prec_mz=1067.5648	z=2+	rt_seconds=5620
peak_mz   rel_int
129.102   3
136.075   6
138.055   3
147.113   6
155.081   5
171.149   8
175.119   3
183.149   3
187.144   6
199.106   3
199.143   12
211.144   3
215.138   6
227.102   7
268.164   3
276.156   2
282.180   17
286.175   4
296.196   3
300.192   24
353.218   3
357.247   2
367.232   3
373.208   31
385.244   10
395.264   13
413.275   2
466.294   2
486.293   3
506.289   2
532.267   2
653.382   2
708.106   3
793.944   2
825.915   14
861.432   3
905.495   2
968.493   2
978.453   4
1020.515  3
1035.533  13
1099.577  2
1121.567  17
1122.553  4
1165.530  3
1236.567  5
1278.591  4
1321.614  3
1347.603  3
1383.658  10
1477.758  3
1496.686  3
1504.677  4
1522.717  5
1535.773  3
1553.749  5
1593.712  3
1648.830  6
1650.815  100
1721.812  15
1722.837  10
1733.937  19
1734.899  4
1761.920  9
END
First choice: VVTIAPGIFDTPMLGNLPEK with a sodium ion in place of a proton (+21.982 Da); the site is not settled
Assignment confidence: highly likely
Also possible: -
Organism: Apis mellifera
Measured neutral mass: 2133.115 Da
Assignments: {"129.102": "y1-18", "147.113": "y1", "155.081": "internal PG", "171.149": "a2", "183.149": "internal LP-28", "187.144": "internal TI-28", "199.106": "internal TP", "199.143": "b2", "211.144": "internal LP", "215.138": "internal TI", "227.102": "internal PE", "268.164": "internal PGI", "276.156": "y2", "282.180": "b3-18", "286.175": "internal TIA", "300.192": "b3", "373.208": "y3", "385.244": "internal VTIA", "395.264": "b4-18", "413.275": "b4", "466.294": "b5-18", "486.293": "y4", "825.915": "y15^2+", "861.432": "y16^2+", "968.493": "y18^2+", "1035.533": "b10", "1099.577": "y10", "1383.658": "y12", "1477.758": "b14", "1535.773": "y14-18", "1553.749": "y14", "1648.830": "b16", "1650.815": "y15", "1761.920": "b17"}

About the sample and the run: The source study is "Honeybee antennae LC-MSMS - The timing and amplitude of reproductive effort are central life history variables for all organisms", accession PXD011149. In terms of species, the sample is from Apis mellifera. Protease used: trypsin. Which instrument? Q Exactive.